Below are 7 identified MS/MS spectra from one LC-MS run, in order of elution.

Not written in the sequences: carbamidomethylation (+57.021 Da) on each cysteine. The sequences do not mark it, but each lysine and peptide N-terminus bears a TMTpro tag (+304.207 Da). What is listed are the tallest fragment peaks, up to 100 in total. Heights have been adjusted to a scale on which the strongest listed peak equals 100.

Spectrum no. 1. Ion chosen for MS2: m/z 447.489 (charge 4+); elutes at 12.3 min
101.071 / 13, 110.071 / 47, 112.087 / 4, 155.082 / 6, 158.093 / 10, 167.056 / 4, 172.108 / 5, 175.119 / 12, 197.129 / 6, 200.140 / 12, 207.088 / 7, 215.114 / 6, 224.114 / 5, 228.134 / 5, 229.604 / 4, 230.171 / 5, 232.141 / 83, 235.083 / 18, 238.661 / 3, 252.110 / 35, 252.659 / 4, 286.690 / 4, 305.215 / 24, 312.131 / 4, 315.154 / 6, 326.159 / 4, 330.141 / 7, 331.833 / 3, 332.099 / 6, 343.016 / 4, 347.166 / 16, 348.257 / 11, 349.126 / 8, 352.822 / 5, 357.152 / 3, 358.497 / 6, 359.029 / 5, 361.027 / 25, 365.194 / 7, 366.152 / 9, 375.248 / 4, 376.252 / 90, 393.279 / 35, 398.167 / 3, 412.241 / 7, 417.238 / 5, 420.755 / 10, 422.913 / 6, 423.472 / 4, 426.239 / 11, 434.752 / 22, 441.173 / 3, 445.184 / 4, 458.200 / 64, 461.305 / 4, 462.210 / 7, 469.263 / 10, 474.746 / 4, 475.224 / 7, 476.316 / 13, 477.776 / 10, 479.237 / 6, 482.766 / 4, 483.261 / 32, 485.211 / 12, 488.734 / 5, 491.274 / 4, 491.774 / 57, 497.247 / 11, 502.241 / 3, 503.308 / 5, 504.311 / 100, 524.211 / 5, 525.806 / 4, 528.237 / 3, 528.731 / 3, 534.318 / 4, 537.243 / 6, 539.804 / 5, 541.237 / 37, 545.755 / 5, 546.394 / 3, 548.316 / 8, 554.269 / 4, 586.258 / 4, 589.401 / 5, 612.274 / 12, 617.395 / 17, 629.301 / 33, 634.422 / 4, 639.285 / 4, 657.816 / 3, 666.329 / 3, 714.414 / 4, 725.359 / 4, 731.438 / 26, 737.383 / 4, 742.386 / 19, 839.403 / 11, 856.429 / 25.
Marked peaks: 175.119 [y1] | 232.141 [y2] | 376.252 [b1] | 504.311 [b2] | 617.395 [b3] | 731.438 [b4] | 434.752 [b5(2+)] | 491.774 [b6(2+)] | 548.316 [b7(2+)] | 158.093 [y1-NH3] | 215.114 [y2-NH3] | 714.414 [b4-NH3] | 426.239 [b5-NH3(2+)] | 482.766 [b6-H2O(2+)] | 483.261 [b6-NH3(2+)] | 539.804 [b7-NH3(2+)] | 348.257 [a1] | 476.316 [a2] | 589.401 [a3] | 200.140 [int(IN-CO)] | 224.114 [int(NH-CO)] | 228.134 [int(IN)] | 252.110 [int(NH)] | 365.194 [int(INH)] | 366.152 [int(NHN)] | 479.237 [int(INHN)] | 101.071 [Q immonium] | 110.071 [H immonium] | 112.087 [R-NH3 immonium] | 305.215 [cleaved tag]
ID: AQINHNIAM(+15.99)QNGR
Reliability: 99%
Next best: -

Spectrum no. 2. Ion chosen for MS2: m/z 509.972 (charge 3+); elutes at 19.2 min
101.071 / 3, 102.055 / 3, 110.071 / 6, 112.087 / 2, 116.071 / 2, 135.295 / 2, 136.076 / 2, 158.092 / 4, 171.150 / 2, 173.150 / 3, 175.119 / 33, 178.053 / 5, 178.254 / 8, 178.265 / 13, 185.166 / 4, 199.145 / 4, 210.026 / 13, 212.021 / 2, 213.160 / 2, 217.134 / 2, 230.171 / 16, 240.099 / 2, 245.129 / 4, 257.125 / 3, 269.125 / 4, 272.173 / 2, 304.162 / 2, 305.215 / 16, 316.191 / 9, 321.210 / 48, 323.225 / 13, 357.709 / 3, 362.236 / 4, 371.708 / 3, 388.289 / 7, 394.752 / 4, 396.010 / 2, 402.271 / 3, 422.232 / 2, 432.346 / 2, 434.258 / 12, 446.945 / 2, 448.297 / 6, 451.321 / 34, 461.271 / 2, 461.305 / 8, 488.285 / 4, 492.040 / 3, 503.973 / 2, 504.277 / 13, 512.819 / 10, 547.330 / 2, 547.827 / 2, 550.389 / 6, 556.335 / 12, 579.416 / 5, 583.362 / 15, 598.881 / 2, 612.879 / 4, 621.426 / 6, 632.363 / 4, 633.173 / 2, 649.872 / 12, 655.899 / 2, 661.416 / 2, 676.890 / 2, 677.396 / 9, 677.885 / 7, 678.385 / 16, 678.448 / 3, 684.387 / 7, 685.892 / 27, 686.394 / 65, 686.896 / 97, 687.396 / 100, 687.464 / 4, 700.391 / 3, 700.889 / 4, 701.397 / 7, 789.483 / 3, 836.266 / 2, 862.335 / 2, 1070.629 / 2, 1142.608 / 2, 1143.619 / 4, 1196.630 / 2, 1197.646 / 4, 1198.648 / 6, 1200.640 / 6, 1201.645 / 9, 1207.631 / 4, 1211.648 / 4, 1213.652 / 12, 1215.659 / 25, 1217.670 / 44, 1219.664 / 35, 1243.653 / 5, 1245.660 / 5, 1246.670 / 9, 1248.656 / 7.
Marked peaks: 175.119 [y1] | 304.162 [y2] | 504.277 [y4] | 362.236 [b1] | 448.297 [b3(2+)] | 512.819 [b4(2+)] | 556.335 [b5(2+)] | 612.879 [b6(2+)] | 677.396 [b7(2+)] | 158.092 [y1-NH3] | 547.330 [b5-H2O(2+)] | 547.827 [b5-NH3(2+)] | 503.973 [precursor-H2O(3+)] | 102.055 [E immonium] | 112.087 [R-NH3 immonium] | 305.215 [cleaved tag]
ID: GTKESLER
Reliability: 90%
Next best: -

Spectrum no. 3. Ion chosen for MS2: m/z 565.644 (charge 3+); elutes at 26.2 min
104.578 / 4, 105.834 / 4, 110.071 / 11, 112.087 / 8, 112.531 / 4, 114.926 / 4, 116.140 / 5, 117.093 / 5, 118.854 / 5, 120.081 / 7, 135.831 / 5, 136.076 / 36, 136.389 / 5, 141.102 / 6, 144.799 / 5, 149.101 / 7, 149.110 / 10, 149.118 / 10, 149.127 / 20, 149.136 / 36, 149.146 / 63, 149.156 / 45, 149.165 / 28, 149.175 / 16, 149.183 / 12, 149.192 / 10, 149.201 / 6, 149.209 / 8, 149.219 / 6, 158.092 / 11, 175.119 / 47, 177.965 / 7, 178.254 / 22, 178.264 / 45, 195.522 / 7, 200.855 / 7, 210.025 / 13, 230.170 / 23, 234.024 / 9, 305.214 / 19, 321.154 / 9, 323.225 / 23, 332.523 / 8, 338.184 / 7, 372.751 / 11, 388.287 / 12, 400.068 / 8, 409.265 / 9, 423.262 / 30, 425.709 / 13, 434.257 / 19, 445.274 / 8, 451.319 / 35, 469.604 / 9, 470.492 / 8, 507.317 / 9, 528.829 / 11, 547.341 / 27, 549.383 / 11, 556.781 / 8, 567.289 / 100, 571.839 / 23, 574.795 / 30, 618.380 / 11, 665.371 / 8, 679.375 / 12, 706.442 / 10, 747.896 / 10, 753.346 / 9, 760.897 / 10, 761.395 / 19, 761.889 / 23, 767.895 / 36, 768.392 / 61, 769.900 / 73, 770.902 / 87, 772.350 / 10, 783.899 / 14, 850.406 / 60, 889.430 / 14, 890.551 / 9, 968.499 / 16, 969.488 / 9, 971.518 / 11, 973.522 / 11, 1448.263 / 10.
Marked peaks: 175.119 [y1] | 338.184 [y2] | 567.289 [y5] | 753.346 [y7] | 850.406 [y8] | 425.709 [y8(2+)] | 574.795 [y11(2+)] | 547.341 [b2] | 618.380 [b3] | 423.262 [b5(2+)] | 679.375 [b11(2+)] | 158.092 [y1-NH3] | 321.154 [y2-NH3] | 112.087 [R-NH3 immonium] | 136.076 [Y immonium] | 305.214 [cleaved tag]
ID: LEAARPADAGTYR
Reliability: 98%
Next best: -

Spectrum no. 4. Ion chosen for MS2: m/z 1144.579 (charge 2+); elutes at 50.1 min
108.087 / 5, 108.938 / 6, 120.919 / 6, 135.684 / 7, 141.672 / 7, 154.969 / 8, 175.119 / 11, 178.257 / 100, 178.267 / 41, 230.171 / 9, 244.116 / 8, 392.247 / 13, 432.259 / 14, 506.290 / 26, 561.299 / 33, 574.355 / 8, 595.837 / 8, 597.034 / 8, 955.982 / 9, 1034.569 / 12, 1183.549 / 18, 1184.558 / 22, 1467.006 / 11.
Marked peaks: 175.119 [y1] | 432.259 [y4] | 561.299 [y5] | 1183.549 [y10] | 392.247 [b1] | 506.290 [b2] | 1034.569 [b8] | 1184.558 [y10 13C]
ID: SNPGGFGIAPHCLDEGTVR
Reliability: 90%
Next best: -

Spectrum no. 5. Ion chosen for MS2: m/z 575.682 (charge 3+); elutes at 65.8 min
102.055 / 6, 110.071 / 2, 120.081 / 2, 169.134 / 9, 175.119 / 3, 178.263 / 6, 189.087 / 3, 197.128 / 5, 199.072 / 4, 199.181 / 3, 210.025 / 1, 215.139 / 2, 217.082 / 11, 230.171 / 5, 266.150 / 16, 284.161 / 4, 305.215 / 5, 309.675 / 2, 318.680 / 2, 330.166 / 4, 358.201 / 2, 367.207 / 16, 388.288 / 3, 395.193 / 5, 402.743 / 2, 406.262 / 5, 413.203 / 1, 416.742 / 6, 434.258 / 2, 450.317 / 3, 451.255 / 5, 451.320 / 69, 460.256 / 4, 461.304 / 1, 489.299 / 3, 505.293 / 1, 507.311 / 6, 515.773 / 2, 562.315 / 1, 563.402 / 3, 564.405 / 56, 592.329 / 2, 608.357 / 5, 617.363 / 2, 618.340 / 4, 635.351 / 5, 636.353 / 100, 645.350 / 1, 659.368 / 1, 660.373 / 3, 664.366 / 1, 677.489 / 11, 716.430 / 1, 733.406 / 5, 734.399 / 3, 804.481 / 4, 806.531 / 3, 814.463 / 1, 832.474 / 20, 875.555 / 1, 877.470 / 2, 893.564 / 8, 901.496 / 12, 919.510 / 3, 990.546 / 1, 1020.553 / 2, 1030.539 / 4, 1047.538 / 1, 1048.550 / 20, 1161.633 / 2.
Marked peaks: 451.320 [y1] | 564.405 [y2] | 677.489 [y3] | 806.531 [y4] | 893.564 [y5] | 406.262 [b1] | 507.311 [b2] | 636.353 [b3] | 733.406 [b4] | 832.474 [b5] | 919.510 [b6] | 1048.550 [b7] | 1161.633 [b8] | 875.555 [y5-H2O] | 489.299 [b2-H2O] | 618.340 [b3-H2O] | 814.463 [b5-H2O] | 901.496 [b6-H2O] | 1030.539 [b7-H2O] | 608.357 [a3] | 804.481 [a5] | 1020.553 [a7] | 169.134 [int(PV-CO)] | 189.087 [int(SE-CO)] | 197.128 [int(PV)] | 199.072 [int(SE-H2O)] | 217.082 [int(SE)] | 266.150 [int(PVS-H2O)] | 284.161 [int(PVS)] | 330.166 [int(SEL)] | 413.203 [int(EPVS)] | 102.055 [E immonium] | 305.215 [cleaved tag]
ID: TTEPVSELLK
Reliability: 99%
Next best: -

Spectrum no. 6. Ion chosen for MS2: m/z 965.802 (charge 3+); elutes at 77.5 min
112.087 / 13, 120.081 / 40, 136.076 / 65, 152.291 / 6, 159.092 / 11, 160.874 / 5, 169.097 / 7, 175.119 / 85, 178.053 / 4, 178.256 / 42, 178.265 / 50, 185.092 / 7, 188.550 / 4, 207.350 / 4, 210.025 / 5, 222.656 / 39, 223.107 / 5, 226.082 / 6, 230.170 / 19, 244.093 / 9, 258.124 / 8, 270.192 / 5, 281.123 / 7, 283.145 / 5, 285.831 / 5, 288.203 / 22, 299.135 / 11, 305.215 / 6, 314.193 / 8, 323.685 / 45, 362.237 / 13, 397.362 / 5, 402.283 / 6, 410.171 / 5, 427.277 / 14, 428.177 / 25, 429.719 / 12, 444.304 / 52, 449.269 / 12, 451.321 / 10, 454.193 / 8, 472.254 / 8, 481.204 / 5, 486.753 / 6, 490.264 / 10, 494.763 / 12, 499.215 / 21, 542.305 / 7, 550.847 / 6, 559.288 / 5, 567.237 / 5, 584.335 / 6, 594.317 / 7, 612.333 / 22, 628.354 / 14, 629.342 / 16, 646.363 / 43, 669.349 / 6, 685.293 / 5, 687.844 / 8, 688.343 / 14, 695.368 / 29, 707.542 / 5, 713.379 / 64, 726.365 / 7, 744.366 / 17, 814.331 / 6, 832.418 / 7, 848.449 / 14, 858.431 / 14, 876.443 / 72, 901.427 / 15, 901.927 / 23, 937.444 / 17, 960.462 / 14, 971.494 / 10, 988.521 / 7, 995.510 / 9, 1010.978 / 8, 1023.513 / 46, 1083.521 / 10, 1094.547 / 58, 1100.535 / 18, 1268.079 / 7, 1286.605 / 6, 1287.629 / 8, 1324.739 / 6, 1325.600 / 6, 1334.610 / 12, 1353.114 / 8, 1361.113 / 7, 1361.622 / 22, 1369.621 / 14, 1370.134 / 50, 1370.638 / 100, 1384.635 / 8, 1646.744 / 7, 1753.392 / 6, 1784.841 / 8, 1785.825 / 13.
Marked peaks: 175.119 [y1] | 444.304 [y3] | 222.656 [y3(2+)] | 646.363 [y5] | 323.685 [y5(2+)] | 988.521 [y8] | 494.763 [y8(2+)] | 559.288 [y9(2+)] | 687.844 [y11(2+)] | 901.427 [y15(2+)] | 362.237 [b1] | 449.269 [b2] | 612.333 [b3] | 713.379 [b4] | 876.443 [b5] | 1023.513 [b6] | 1094.547 [b7] | 314.193 [y2-NH3] | 427.277 [y3-NH3] | 542.305 [y4-NH3] | 628.354 [y5-H2O] | 629.342 [y5-NH3] | 744.366 [y6-NH3] | 971.494 [y8-NH3] | 1100.535 [y9-NH3] | 1286.605 [y10-NH3] | 594.317 [b3-H2O] | 695.368 [b4-H2O] | 858.431 [b5-H2O] | 584.335 [a3] | 848.449 [a5] | 995.510 [a6] | 169.097 [int(AP)] | 185.092 [int(PS)] | 226.082 [int(NE-H2O)] | 244.093 [int(NE)] | 258.124 [int(AW)] | 270.192 [int(IR)] | 281.123 [int(PSN-H2O)] | 299.135 [int(PSN)] | 428.177 [int(PSNE)] | 472.254 [int(SDIR)] | 499.215 [int(PSNEA)] | 685.293 [int(PSNEAW)] | 112.087 [R-NH3 immonium] | 120.081 [F immonium] | 136.076 [Y immonium] | 159.092 [W immonium] | 305.215 [cleaved tag] | 901.927 [y15(2+) 13C]
ID: GSYTYFAPSNEAWENLDSDIRR
Reliability: 99%
Next best: -

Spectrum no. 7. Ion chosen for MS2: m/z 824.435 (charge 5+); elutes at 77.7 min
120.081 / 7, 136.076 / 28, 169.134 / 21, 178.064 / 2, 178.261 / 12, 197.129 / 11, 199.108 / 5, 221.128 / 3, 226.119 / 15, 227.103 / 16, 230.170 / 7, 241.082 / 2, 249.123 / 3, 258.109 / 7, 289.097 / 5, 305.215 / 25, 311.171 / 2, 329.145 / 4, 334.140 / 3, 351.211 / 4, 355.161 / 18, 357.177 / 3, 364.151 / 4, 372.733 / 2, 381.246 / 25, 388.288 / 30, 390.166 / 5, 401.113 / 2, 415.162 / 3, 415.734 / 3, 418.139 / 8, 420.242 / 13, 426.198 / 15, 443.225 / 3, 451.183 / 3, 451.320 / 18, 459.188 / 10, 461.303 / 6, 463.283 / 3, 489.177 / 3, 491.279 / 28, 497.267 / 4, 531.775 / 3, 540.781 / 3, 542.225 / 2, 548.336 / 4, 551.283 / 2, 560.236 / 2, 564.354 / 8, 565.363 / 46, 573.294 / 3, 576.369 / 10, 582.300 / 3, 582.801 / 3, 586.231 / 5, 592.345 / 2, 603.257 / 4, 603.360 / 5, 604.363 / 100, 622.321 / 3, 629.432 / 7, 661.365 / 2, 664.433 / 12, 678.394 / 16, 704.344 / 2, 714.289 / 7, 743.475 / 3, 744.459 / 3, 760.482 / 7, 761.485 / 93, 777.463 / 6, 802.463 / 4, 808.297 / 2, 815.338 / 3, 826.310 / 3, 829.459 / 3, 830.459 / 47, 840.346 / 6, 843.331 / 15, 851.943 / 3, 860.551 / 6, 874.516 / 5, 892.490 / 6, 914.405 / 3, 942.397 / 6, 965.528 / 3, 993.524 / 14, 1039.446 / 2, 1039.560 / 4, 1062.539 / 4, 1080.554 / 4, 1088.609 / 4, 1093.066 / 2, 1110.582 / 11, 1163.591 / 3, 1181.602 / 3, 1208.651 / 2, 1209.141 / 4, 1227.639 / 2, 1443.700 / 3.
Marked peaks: 451.320 [y1] | 565.363 [y2] | 664.433 [y3] | 761.485 [y4] | 381.246 [y4(2+)] | 860.551 [y5] | 851.943 [y12(2+)] | 892.490 [y18(3+)] | 420.242 [b1] | 491.279 [b2] | 604.363 [b3] | 830.459 [b5] | 993.524 [b6] | 1080.554 [b7] | 1181.602 [b8] | 1443.700 [b10] | 1110.582 [b14(2+)] | 1208.651 [b16(2+)] | 548.336 [y2-NH3] | 743.475 [y4-H2O] | 744.459 [y4-NH3] | 372.733 [y4-NH3(2+)] | 1062.539 [b7-H2O] | 1163.591 [b8-H2O] | 463.283 [a2] | 576.369 [a3] | 802.463 [a5] | 965.528 [a6] | 169.134 [int(PV-CO)] | 197.129 [int(PV)] | 199.108 [int(PE-CO)] | 221.128 [int(TF-CO)] | 226.119 [int(PQ)] | 227.103 [int(PE)] | 249.123 [int(TF)] | 258.109 [int(QE)] | 289.097 [int(CQ)] | 311.171 [int(PVN)] | 329.145 [int(DVN)] | 355.161 [int(PQE)] | 357.177 [int(QEV)] | 364.151 [int(TFD)] | 390.166 [int(PEY)] | 418.139 [int(CQE)] | 426.198 [int(PQEA)] | 451.183 [int(STFD)] | 489.177 [int(QEAC)] | 551.283 [int(PVPQE)] | 564.354 [int(MK)] | 586.231 [int(PQEAC)] | 622.321 [int(PVPQEA)] | 629.432 [int(KPV)] | 678.394 [int(NMK)] | 714.289 [int(PQEACQ)] | 777.463 [int(VNMK)] | 120.081 [F immonium] | 136.076 [Y immonium] | 305.215 [cleaved tag]
ID: DALPEYSTFDVNMKPVPQEACQEVPVNK
Reliability: 99%
Next best: -

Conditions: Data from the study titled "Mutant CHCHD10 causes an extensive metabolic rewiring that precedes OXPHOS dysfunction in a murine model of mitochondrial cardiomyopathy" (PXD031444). Species of origin: Mus musculus. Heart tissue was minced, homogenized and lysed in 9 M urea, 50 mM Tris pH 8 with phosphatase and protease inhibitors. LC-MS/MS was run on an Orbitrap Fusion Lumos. The sample: material: heart. The protein sample was treated with trypsin for digestion. MS2 spectra: HCD, acquired on Orbitrap Fusion Lumos.